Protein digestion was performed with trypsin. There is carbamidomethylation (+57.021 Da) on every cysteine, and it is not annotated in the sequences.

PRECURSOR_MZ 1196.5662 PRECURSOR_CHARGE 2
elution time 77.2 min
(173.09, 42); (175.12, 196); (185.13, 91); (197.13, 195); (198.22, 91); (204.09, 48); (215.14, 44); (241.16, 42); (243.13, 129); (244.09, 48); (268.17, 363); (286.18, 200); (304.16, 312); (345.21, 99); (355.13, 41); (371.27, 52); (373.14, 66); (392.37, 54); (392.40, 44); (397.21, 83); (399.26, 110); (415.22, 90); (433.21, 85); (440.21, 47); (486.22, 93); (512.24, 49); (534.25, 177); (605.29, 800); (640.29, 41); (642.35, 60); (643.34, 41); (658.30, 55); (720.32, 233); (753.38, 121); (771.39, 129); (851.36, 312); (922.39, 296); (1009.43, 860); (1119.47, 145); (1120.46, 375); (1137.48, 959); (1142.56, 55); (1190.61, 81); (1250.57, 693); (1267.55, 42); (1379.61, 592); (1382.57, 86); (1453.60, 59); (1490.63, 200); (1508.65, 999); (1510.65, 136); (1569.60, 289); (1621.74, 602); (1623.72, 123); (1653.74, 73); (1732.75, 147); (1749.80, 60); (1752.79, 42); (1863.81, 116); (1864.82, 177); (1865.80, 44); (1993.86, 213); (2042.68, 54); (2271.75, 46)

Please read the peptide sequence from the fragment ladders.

Neutral precursor mass: 2391.118 Da, from m/z 1196.5662 at charge 2+.

y series, read from the C-terminus, beginning at water plus a proton (19.018):
y1 175.12: +156.10 = R
y2 304.16: +129.04 = E
y3 433.21: +129.05 = E
y4 534.25: +101.04 = T
y5 605.29: +71.04 = A
y6 720.32: +115.03 = D
y7 851.36: +131.04 = M
y8 922.39: +71.03 = A
y9 1009.43: +87.04 = S
y10 1137.48: +128.05 = Q
y11 1250.57: +113.09 = L/I
y12 1379.61: +129.04 = E
y13 1508.65: +129.04 = E
y14 1621.74: +113.09 = L/I
y15 1749.80: +128.06 = Q
y16 1864.82: +115.02 = D
y17 1993.86: +129.04 = E
MH+ - last y ion: 398.27 = an unassigned stretch

Starting from a proton (1.007), the b series reads from the N-terminus:
b2 215.14: +214.13 = possibly L/I + T
b3 286.18: +71.04 = A
b4 399.26: +113.08 = L/I
b6 643.34: +244.08 = possibly D + E, or M(+15.99) + P
b7 771.39: +128.05 = Q
b(n) 1142.56: +371.17 = an unassigned stretch

That gives <gap 214.13>ALEDQLEELQSAMDATEER; these steps do not settle the rest. Mass does not tell L from I, so L stands for either.

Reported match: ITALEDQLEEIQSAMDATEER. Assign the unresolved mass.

Gap 214.13 -> IT (214.132)
Its calculated mass is 2391.111 Da, and the precursor gives 2391.118.

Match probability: 0.99
Marked peaks: {"int TA": 173.09, "y1+": 175.12, "int AL": 185.13, "b2-H2O+": 197.13, "b2+": 215.14, "int LE": 243.13, "int DQ": 244.09, "b3-H2O+": 268.17, "b3+": 286.18, "y2+": 304.16, "int EDQ-H2O": 355.13, "a4+": 371.27, "int EDQ": 373.14, "b4+": 399.26, "int TALE": 415.22, "y3+": 433.21, "int LEDQ": 486.22, "y4+": 534.25, "y5+": 605.29, "b6+": 643.34, "y6+": 720.32, "b7-H2O+": 753.38, "b7+": 771.39, "y7+": 851.36, "y8+": 922.39, "y9+": 1009.43, "y10-H2O+": 1119.47, "y10-NH3+": 1120.46, "y10+": 1137.48, "b10+": 1142.56, "y11+": 1250.57, "y12+": 1379.61, "y13-H2O+": 1490.63, "y13+": 1508.65, "y14+": 1621.74, "y15+": 1749.80, "y16+": 1864.82, "y17+": 1993.86}